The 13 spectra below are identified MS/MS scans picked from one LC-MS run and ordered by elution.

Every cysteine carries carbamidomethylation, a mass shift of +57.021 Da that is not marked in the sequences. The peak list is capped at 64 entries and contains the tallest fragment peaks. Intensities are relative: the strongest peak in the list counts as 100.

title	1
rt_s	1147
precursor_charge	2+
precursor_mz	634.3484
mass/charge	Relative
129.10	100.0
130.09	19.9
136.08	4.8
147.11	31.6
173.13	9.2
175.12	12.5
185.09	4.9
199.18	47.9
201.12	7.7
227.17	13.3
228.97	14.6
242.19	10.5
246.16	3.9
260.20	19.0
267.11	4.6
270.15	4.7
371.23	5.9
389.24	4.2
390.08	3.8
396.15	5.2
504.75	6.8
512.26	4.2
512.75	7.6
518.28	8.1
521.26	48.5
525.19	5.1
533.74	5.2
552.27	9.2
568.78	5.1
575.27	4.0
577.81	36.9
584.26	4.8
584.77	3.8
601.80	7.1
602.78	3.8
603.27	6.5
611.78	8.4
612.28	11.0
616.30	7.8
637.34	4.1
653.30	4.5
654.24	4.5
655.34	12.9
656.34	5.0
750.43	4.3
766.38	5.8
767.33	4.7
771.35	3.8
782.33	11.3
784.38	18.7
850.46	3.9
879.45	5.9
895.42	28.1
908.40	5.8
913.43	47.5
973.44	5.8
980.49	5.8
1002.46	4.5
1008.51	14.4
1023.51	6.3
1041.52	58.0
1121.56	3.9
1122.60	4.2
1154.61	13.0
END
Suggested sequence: ILKEEHEELK (prob. 0.99)
Elemental formula: C56H94N14O19
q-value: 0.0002
Stretches of unproven order: none
Assignments:
129.10 y1-H2O
130.09 y1-NH3
147.11 y1
199.18 a2
227.17 b2
242.19 y2-H2O
260.20 y2
267.11 internal-EH
371.23 y3-H2O
389.24 y3
396.15 internal-EEH
504.75 b8 2+
512.26 y8-H2O 2+
512.75 y8-NH3 2+
518.28 y4
521.26 y8 2+
525.19 internal-EEHE
577.81 y9 2+
637.34 y5-H2O
655.34 y5
766.38 y6-H2O
784.38 y6
879.45 b7
895.42 y7-H2O
913.43 y7
1008.51 b8
1023.51 y8-H2O
1041.52 y8
1154.61 y9

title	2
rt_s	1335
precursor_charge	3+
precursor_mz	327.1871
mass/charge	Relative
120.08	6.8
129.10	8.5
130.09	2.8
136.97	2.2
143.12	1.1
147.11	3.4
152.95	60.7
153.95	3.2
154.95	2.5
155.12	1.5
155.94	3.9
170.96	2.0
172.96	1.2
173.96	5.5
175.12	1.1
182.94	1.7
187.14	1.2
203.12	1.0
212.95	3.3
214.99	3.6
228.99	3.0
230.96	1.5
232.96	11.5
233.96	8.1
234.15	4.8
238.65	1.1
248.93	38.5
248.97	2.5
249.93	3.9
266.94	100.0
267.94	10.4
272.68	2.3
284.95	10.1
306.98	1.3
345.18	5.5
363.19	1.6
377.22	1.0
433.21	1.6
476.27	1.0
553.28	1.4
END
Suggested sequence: VKEFLESK (prob. 0.90)
Elemental formula: C45H74N10O14
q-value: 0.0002
Stretches of unproven order: V1-F4
Assignments:
120.08 imm F
129.10 y1-H2O
130.09 y1-NH3
147.11 y1
234.15 y2
345.18 y3-H2O
363.19 y3
476.27 y4

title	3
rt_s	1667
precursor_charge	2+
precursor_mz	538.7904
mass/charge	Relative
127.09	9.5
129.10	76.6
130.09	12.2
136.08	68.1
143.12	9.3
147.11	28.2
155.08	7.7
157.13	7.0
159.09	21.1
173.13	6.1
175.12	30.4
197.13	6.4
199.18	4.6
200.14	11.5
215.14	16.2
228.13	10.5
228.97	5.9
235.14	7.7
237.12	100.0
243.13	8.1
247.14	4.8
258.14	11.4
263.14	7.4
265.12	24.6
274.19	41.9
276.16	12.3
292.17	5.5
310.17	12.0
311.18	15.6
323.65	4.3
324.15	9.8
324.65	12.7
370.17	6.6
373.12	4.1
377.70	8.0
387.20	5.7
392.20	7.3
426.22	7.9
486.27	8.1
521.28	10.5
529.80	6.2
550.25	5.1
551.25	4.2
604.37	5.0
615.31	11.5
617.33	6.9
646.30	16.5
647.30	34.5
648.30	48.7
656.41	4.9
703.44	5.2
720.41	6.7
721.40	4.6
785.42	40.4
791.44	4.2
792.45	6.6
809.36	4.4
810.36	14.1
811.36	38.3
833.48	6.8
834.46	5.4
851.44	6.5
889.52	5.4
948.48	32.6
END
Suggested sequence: KYGIEVPDR (prob. 0.99)
Elemental formula: C48H77N13O15
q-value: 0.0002
Stretches of unproven order: G3-I4, P7-D8
Assignments:
136.08 imm Y
175.12 y1
292.17 b2
370.17 y3-NH3
387.20 y3
486.27 y4
615.31 y5
785.42 y7
948.48 y8

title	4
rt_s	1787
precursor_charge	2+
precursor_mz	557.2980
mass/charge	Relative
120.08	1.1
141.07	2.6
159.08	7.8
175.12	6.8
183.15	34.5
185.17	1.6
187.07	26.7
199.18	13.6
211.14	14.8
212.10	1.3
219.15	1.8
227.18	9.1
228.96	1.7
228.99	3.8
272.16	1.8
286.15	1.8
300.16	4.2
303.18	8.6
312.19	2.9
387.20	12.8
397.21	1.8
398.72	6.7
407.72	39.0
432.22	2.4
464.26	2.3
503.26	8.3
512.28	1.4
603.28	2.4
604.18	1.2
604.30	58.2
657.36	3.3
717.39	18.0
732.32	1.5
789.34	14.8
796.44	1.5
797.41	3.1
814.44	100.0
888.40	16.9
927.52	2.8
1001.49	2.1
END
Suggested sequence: GEIPITAEQR (prob. 0.99)
Elemental formula: C47H80N14O17
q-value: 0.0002
Stretches of unproven order: G1-E2
Assignments:
159.08 a2
175.12 y1
183.15 internal-IP-CO
187.07 b2
211.14 internal-IP
272.16 a3
286.15 y2-NH3
300.16 b3
303.18 y2
312.19 internal-PIT
397.21 b4
398.72 y7-H2O 2+
407.72 y7 2+
432.22 y3
464.26 y8 2+
503.26 y4
604.30 y5
717.39 y6
797.41 y7-NH3
814.44 y7
927.52 y8

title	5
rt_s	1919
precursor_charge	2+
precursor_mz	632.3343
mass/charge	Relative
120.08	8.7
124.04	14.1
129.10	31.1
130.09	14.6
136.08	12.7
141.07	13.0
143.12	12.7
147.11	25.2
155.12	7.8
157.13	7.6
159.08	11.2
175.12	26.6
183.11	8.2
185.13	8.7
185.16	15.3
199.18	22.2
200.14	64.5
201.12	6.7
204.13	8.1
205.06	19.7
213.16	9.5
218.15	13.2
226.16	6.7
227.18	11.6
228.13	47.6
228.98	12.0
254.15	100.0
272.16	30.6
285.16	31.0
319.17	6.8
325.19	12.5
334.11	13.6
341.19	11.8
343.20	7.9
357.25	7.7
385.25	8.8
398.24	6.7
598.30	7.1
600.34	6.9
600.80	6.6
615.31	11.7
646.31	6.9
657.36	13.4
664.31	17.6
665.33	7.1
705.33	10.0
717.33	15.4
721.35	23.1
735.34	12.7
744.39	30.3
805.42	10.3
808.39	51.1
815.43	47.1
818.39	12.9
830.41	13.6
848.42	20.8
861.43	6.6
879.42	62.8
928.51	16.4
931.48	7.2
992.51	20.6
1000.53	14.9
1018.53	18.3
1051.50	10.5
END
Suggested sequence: GTIIASGGM(+15.99)ELAK (prob. 0.99)
Elemental formula: C53H94N14O19S
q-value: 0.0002
Stretches of unproven order: G1-T2, M9-L11
Assignments:
129.10 y1-H2O
130.09 y1-NH3
141.07 b2-H2O
147.11 y1
159.08 b2
200.14 y2-H2O
201.12 y2-NH3
218.15 y2
254.15 b3-H2O
272.16 b3
334.11 internal-GM(+15.99)E
385.25 b4
600.34 b7
657.36 b8
721.35 y7
744.39 y8-CH4SO
808.39 y8
815.43 y9-CH4SO
879.42 y9
928.51 y10-CH4SO
992.51 y10

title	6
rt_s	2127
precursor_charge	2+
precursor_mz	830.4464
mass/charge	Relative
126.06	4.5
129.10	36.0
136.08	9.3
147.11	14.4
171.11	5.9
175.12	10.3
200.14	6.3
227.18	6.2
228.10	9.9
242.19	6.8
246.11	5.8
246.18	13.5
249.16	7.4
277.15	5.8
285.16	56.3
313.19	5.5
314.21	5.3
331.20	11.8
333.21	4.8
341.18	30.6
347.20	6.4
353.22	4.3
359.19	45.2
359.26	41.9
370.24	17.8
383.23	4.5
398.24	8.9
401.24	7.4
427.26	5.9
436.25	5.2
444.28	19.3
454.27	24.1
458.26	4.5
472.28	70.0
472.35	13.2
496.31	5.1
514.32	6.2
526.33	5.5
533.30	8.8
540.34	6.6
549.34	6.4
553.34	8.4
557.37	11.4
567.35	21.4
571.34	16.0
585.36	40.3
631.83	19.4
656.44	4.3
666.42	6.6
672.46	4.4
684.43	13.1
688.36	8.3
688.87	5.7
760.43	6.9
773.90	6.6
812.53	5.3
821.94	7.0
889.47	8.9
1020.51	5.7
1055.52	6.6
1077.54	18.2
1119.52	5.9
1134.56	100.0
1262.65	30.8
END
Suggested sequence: IGNLKGGMENISVTAR (prob. 0.99)
Elemental formula: C69H122N22O23S
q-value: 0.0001
Stretches of unproven order: N10-I11, S12-V13, T14-A15
Assignments:
171.11 b2
175.12 y1
285.16 b3
347.20 y3
359.19 internal-SVTA
370.24 a4
398.24 b4
401.24 internal-ISVT
533.30 y5
631.83 y12 2+
760.43 y7
773.90 y15 2+
821.94 prec-NH3 2+
889.47 y8
1020.51 y9
1077.54 y10
1134.56 y11
1262.65 y12

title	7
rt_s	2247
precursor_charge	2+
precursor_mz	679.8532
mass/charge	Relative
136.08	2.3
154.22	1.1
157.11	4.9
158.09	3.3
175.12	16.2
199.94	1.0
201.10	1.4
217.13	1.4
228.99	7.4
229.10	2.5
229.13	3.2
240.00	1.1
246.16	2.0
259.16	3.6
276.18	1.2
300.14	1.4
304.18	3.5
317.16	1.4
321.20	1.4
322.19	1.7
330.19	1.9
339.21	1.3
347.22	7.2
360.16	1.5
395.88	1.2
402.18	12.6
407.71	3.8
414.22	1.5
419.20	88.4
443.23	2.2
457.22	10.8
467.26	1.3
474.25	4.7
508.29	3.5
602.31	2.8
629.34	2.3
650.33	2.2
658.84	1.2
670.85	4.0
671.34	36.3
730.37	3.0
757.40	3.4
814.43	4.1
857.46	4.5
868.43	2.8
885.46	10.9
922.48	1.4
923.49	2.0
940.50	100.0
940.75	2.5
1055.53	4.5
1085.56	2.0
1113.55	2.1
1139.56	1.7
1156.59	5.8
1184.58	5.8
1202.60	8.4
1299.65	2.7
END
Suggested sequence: RFDPLQGAPMAR (prob. 0.99)
Elemental formula: C59H95N19O16S
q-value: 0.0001
Stretches of unproven order: P4-L5, P9-M10
Assignments:
157.11 y1-H2O
158.09 y1-NH3
175.12 y1
201.10 internal-PM-CO
229.10 internal-PM
229.13 y2-NH3
246.16 y2
276.18 a2
300.14 internal-APM
304.18 b2
360.16 internal-FDP
402.18 b3-NH3
407.71 b7 2+
419.20 b3
443.23 b8 2+
457.22 y4-NH3
474.25 y4
602.31 y6
629.34 b5
670.85 prec-H2O 2+
671.34 prec-NH3 2+
730.37 y7
757.40 b6
814.43 b7
857.46 a8
868.43 b8-NH3
885.46 b8
940.50 y9
1055.53 y10
1085.56 a10
1113.55 b10
1156.59 a11
1184.58 b11
1202.60 y11

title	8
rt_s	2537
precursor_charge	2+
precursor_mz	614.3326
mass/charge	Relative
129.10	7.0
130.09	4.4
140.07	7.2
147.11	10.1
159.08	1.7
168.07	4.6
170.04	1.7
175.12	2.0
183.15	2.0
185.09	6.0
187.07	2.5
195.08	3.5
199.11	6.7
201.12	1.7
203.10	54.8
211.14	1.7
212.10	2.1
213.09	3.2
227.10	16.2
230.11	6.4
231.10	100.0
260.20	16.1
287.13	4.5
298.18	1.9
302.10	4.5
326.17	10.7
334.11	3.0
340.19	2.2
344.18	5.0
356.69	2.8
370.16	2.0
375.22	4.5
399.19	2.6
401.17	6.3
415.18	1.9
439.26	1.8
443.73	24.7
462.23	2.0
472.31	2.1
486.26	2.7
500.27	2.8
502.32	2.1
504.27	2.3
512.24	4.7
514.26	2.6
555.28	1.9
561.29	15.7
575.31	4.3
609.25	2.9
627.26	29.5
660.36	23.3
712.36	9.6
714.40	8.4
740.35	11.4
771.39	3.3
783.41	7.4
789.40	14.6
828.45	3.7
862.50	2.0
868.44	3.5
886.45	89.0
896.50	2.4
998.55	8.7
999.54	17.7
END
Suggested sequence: TQGLNPDILEK (prob. 0.85)
Elemental formula: C53H90N14O19
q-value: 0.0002
Stretches of unproven order: T1-Q2, P6-D7, I8-E10
Assignments:
129.10 y1-H2O
130.09 y1-NH3
147.11 y1
212.10 b2-H2O
213.09 b2-NH3
230.11 b2
287.13 b3
502.32 y4
514.26 b5
714.40 y6
828.45 y7
998.55 y9
Looks chimeric with: TELPEVGEDIK (2+, m/z 615.32): b2 231.10, y2 260.20, b3 344.18, y3 375.22, y4 504.27, y5 561.29, y6 660.36, y7 789.40, y8 886.45, y9 999.54

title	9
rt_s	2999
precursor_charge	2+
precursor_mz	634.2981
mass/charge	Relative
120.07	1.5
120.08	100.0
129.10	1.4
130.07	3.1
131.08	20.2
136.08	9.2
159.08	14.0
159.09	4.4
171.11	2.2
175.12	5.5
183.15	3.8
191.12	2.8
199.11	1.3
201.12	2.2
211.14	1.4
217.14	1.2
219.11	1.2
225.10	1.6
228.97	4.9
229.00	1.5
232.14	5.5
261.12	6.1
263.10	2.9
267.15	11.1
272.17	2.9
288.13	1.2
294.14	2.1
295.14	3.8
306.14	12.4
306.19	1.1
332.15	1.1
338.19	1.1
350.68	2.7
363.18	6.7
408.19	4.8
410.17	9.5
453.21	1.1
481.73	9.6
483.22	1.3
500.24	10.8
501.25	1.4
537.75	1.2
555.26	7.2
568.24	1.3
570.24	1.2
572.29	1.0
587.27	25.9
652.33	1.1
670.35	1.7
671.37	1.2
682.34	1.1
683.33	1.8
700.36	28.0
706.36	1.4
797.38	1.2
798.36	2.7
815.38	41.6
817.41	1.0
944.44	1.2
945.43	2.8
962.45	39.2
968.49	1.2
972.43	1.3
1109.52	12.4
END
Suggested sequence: SAFFDLSHMGR (prob. 0.99)
Elemental formula: C56H82N16O16S
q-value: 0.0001
Stretches of unproven order: S1-A2
Assignments:
120.08 imm F
131.08 a2
159.08 b2
175.12 y1
191.12 internal-AF-CO
201.12 internal-LS
219.11 internal-AF
225.10 internal-SH
232.14 y2
263.10 internal-FD
267.15 internal-FF-CO
288.13 b3-H2O
294.14 y5 2+
295.14 internal-FF
306.14 b3
350.68 y6 2+
363.18 y3
408.19 y7 2+
410.17 internal-FFD
453.21 b4
481.73 y8 2+
483.22 y4-NH3
500.24 y4
555.26 y9 2+
568.24 b5
570.24 y5-NH3
587.27 y5
682.34 y6-H2O
683.33 y6-NH3
700.36 y6
797.38 y7-H2O
798.36 y7-NH3
815.38 y7
944.44 y8-H2O
945.43 y8-NH3
962.45 y8
1109.52 y9

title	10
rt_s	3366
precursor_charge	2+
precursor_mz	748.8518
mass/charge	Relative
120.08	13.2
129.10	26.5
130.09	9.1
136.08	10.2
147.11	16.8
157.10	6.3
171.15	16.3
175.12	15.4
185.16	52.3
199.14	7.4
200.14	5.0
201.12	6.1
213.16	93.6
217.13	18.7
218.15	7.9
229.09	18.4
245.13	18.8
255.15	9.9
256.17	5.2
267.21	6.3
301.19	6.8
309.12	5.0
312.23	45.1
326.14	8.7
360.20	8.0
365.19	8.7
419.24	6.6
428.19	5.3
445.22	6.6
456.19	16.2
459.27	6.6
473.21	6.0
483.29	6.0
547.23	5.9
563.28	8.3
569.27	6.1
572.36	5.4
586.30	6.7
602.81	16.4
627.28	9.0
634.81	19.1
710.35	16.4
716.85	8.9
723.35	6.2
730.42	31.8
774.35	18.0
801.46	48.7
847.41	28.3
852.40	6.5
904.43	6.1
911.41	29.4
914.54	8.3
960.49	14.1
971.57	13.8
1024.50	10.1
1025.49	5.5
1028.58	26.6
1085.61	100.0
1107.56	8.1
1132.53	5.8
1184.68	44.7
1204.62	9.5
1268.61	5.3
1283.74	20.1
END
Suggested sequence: GGNPFIHFFDM(+15.99)AK (prob. 0.99)
Elemental formula: C70H97N17O18S
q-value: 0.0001
Stretches of unproven order: G1-N3, F9-D10
Assignments:
120.08 imm F
129.10 y1-H2O
130.09 y1-NH3
147.11 y1
200.14 y2-H2O
201.12 y2-NH3
218.15 y2
229.09 b3
301.19 y3-CH4SO
309.12 b4-NH3
326.14 b4
365.19 y3
445.22 a5
456.19 b5-NH3
473.21 b5
563.28 y5-CH4SO
569.27 b6-NH3
586.30 b6
602.81 y10-CH4SO 2+
627.28 y5
634.81 y10 2+
710.35 y6-CH4SO
716.85 prec-CH4SO 2+
723.35 b7
774.35 y6
847.41 y7-CH4SO
852.40 b8-H2O
911.41 y7
960.49 y8-CH4SO
1024.50 y8
1107.56 y9-CH4SO
1132.53 b10
1204.62 y10-CH4SO
1268.61 y10
Looks chimeric with: VIVVGGGIAGTIVANR (2+, m/z 748.45): y1 175.12, b2 213.16, b3 312.23, y3 360.20, y4 459.27, y7 730.42, y8 801.46, y9 914.54, y10 971.57, y11 1028.58, y12 1085.61, y13 1184.68, y14 1283.74

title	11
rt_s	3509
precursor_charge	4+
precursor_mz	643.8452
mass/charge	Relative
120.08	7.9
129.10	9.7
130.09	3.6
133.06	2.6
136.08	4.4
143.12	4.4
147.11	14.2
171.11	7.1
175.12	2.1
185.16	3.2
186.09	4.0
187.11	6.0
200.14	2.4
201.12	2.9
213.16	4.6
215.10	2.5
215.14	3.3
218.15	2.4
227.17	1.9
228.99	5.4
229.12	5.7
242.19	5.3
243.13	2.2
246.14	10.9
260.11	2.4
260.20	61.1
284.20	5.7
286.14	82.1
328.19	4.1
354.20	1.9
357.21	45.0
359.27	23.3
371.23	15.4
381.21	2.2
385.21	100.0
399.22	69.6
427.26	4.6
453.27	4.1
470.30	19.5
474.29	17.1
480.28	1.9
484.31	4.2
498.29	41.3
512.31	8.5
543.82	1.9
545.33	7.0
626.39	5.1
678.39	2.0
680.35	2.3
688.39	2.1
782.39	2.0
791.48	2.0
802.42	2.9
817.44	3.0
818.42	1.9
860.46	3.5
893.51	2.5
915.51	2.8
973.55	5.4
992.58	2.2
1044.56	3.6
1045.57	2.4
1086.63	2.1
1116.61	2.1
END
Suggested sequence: IGAIHSVIFAGFGSQAIADRVEDAK (prob. 0.90)
Elemental formula: C115H182N32O35
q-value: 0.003
Stretches of unproven order: I1-G2, A3-V7, F9-A10, G11-F12, G13-D23
Assignments:
120.08 imm F
129.10 y1-H2O
130.09 y1-NH3
143.12 a2
147.11 y1
171.11 b2
200.14 y2-H2O
201.12 y2-NH3
218.15 y2
678.39 b7
680.35 y13 2+
782.39 y15 2+
791.48 b8

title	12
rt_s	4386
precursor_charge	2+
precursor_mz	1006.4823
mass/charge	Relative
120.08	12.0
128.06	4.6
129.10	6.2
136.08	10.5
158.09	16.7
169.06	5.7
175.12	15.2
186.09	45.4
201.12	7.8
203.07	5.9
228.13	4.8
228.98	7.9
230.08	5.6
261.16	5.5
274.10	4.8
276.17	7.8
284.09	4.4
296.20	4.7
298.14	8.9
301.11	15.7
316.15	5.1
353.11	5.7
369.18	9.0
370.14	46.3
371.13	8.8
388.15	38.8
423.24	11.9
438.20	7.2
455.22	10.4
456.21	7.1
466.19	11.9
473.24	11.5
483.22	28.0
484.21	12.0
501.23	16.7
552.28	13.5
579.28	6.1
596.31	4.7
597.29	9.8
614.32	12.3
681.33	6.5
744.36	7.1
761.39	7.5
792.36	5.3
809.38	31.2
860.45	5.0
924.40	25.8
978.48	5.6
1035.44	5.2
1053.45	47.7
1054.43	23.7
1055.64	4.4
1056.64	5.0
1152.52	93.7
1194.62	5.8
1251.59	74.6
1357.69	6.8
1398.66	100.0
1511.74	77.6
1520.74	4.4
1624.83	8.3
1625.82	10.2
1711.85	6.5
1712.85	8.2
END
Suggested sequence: NADSILFVVEDQEEFTR (prob. 0.99)
Elemental formula: C88H134N22O32
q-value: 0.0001
Stretches of unproven order: N1-A2
Assignments:
120.08 imm F
158.09 a2
169.06 b2-NH3
175.12 y1
186.09 b2
201.12 internal-SI
203.07 internal-DS
261.16 internal-LF
274.10 internal-ADS
276.17 y2
284.09 b3-NH3
298.14 internal-DSI-H2O
301.11 b3
316.15 internal-DSI
370.14 b4-H2O
388.15 b4
423.24 y3
473.24 a5
483.22 b5-H2O
501.23 b5
552.28 y4
596.31 b6-H2O
597.29 b6-NH3
614.32 b6
681.33 y5
744.36 b7-NH3
761.39 b7
792.36 y6-NH3
809.38 y6
860.45 b8
924.40 y7
1035.44 y8-H2O
1053.45 y8
1152.52 y9
1251.59 y10
1398.66 y11
1511.74 y12
1624.83 y13
1711.85 y14
1712.85 y14 13C

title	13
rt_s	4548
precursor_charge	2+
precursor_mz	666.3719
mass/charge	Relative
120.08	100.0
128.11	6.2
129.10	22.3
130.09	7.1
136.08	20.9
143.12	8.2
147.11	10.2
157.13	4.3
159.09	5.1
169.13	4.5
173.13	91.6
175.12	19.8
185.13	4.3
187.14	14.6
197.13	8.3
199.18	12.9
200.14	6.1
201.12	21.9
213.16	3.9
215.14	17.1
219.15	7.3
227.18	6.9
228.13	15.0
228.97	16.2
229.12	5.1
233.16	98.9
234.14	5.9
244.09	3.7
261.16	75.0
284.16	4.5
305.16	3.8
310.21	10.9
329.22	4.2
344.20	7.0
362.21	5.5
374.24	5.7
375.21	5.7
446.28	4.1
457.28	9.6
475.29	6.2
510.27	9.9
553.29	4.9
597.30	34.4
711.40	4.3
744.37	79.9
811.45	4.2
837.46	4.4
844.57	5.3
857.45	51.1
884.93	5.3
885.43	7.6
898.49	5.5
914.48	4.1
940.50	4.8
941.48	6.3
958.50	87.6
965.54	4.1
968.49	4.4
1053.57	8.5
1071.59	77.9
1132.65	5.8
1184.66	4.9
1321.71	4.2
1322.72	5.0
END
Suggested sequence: FLLTLFSSTFR (prob. 0.99)
Elemental formula: C65H98N14O16
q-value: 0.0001
Stretches of unproven order: S8-F10
Assignments:
120.08 imm F
175.12 y1
187.14 internal-LT-CO
197.13 internal-LT-H2O
199.18 internal-LL-CO
215.14 internal-LT
227.18 internal-LL
233.16 a2
261.16 b2
305.16 y2-NH3
344.20 internal-TLF-H2O
362.21 internal-TLF
374.24 b3
457.28 b4-H2O
475.29 b4
510.27 y4
597.30 y5
744.37 y6
857.45 y7
940.50 y8-H2O
958.50 y8
1053.57 y9-H2O
1071.59 y9
1184.66 y10

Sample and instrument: Sample details: organism: Metallosphaera javensis; material: whole cells; treatment: none (host monoculture). For digestion, trypsin was used. MS/MS on Orbitrap Exploris 480, fragmentation by HCD.